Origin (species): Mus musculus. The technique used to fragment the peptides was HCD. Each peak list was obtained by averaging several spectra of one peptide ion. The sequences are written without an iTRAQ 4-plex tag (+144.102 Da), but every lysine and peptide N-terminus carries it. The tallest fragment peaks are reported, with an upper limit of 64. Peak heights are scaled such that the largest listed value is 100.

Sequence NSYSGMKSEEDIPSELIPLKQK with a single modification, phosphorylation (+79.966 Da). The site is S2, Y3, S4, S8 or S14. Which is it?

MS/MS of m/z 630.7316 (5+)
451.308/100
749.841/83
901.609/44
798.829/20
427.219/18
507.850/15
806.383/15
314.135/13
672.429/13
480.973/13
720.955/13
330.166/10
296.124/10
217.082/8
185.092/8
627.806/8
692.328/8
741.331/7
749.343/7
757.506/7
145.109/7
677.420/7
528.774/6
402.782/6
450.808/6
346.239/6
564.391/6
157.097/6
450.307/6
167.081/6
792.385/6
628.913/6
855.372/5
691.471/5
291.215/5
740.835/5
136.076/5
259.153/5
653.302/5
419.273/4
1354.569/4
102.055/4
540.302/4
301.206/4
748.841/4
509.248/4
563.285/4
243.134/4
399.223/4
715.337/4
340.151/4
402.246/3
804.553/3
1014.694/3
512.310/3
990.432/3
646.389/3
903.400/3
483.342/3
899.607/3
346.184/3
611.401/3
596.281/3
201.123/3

S8 carries the modification: NSYSGMKS[Phospho]EEDIPSELIPLKQK. S8 fits b7^2+ at 528.774, b4 at 596.281 and b5 at 653.302; the alternative, S4, fails to. Checked against b3 at 509.248, b7^2+ at 528.774 and b5 at 653.302: S8 fits, no fit for Y3. Supporting ion data: b3 at 509.248, b7^2+ at 528.774 and b5 at 653.302. Fit: S8, not S2.

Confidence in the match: very high
What each peak is: 102.055 (E immonium), 136.076 (Y immonium), 145.109 (cleaved tag), 157.097 (int(PS-CO)), 167.081 (int(PS-H2O)), 185.092 (int(PS)), 217.082 (int(SE)), 243.134 (int(EL)), 259.153 (b1), 291.215 (y1), 296.124 (int(PSE-H2O)), 301.206 (y5^3+), 314.135 (int(PSE)), 330.166 (int(SEL)), 346.184 (b2), 346.239 (y3^2+), 402.246 (y2-NH3), 402.782 (y4^2+), 419.273 (y2), 427.219 (int(IPSE)), 451.308 (y5^2+), 480.973 (y10^3+), 483.342 (int(PLK)), 507.850 (y6^2+), 509.248 (b3), 528.774 (b7^2+), 540.302 (int(PSELI)), 563.285 (b8-H3PO4^2+), 564.391 (y7^2+), 596.281 (b4), 611.401 (int(PLKQ)), 627.806 (b9-H3PO4^2+), 628.913 (y8^2+), 653.302 (b5), 672.429 (y9^2+), 691.471 (y3), 692.328 (b10-H3PO4^2+), 720.955 (y10^2+), 749.841 (b11-H3PO4^2+), 798.829 (b11^2+), 804.553 (y4), 806.383 (b12-H3PO4^2+), 855.372 (b12^2+), 901.609 (y5), 1014.694 (y6)